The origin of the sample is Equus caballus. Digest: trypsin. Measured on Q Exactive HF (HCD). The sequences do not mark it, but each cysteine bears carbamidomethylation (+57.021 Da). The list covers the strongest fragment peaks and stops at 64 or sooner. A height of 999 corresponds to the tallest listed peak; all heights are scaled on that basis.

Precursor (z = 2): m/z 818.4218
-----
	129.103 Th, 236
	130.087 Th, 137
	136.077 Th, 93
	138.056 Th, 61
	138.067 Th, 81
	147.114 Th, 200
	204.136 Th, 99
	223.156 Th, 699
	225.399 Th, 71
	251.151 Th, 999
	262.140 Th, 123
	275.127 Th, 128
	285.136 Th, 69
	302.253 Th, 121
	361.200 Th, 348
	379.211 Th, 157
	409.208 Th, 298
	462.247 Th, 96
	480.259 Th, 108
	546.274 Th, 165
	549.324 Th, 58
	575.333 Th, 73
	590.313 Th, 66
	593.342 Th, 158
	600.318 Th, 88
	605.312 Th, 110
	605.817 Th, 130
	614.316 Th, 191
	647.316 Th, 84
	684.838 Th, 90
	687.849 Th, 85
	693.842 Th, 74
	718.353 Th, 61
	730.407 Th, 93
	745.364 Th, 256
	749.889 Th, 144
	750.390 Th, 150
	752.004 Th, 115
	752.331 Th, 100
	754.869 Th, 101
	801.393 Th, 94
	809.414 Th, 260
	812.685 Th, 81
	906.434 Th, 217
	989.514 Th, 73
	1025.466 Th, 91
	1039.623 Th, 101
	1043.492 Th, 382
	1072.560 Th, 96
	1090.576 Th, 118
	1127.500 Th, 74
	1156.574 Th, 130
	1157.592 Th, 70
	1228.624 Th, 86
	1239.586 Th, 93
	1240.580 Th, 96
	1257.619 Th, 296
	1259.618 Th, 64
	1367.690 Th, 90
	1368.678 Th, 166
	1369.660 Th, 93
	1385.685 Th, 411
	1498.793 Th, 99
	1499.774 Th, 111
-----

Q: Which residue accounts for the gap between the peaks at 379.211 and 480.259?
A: Between the peaks lies a gap of 101.048, matching threonine (T), for which the residue mass is 101.048.

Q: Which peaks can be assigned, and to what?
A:
ion	m/z
y(1)	147.11
y(2)	262.14
y(3)	409.21
y(4)	546.27
y(5)	647.32
y(6)	718.35
y(8)	906.43
y(9)	1043.49
y(10)	1156.57
y(11)	1257.62
y(12)	1385.69
y(13)++	749.89
b(2)	251.15
b(3)	379.21
b(4)	480.26
b(5)	593.34
b(6)	730.41
b(9)	989.51
b(10)	1090.58
b(11)++	614.32
b(12)++	687.85
b(13)++	745.36
y(1)-H2O	129.10
y(1)-NH3	130.09
y(7)-H2O	801.39
y(12)-H2O	1367.69
y(12)-NH3++	684.84
b(3)-H2O	361.20
b(4)-H2O	462.25
b(5)-H2O	575.33
b(10)-H2O	1072.56
b(11)-H2O++	605.31
a(2)	223.16
prec-H2O++	809.41
int(HF)	285.14
b(11)-H2O++ isotope	605.82
y(13)++ isotope	750.39

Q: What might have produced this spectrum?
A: HLQTLHSTATHFDK
How sure: 99%

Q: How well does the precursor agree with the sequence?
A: Since the calculated m/z is 818.4155, the error works out to +7.7 ppm.

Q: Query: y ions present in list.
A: y1, y2, y3, y4, y5, y6, y8, y9, y10, y11, y12 and y13.

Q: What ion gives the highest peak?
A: m/z 251.151 is b(2): the first 2 residues (HL), charge 1+.

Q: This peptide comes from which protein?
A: Receptor-type tyrosine-protein phosphatase (PTPRE, A0A9L0TBE6), residues 431 to 444.